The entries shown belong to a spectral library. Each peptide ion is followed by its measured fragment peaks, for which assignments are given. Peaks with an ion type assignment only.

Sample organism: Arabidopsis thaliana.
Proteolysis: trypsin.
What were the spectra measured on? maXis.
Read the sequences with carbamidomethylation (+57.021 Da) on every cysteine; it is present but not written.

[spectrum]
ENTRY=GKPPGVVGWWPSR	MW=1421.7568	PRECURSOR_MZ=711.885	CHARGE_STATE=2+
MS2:
254.150   4 (int PGV), 353.219   3 (int PGVV), 545.285   6 (y4), 570.802   11 (y10++), 619.325   100 (y11++),
788.383   10 (y6), 887.457   7 (y7), 1043.545   4 (y9), 1140.597   15 (y10), 1237.644   5 (y11)
Assignment confidence: 99%